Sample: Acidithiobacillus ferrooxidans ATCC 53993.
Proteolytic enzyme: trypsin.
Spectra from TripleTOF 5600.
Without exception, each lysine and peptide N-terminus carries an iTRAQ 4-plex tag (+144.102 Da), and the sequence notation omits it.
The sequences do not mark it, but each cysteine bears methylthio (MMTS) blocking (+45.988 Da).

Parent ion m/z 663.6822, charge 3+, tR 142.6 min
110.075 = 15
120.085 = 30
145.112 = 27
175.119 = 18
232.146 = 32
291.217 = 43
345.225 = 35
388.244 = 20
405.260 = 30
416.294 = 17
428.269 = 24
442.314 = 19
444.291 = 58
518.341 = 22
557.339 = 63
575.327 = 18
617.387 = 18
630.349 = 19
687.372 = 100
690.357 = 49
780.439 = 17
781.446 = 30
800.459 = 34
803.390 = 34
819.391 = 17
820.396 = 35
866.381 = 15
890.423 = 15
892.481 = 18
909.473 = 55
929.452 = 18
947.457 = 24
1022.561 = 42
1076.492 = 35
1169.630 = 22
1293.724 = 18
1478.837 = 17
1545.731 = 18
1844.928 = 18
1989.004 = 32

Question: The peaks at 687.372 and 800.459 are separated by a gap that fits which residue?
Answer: The two peaks differ by 113.087; this matches leucine or isoleucine (L/I), residue mass 113.084.

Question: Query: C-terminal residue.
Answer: Arginine, R.

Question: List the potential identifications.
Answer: LLADMDSGELLGGEIVGR (99%)

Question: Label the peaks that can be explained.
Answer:
| m/z | ion |
|---|---|
| 175.119 | y1 |
| 442.314 | b3 |
| 444.291 | y4 |
| 557.339 | b4 |
| 630.349 | y6 |
| 687.372 | y7 |
| 800.459 | y8 |
| 803.390 | b6 |
| 890.423 | b7 |
| 929.452 | b8-18 |
| 947.457 | b8 |
| 1076.492 | b9 |
| 1169.630 | y12-17 |
| 1545.731 | b14 |

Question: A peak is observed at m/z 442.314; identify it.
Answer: For m/z 442.314, the assignment is b3: the first 3 residues (LLA), charge 1+.

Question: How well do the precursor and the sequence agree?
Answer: The expected m/z is 663.6863, making the error -6.2 ppm.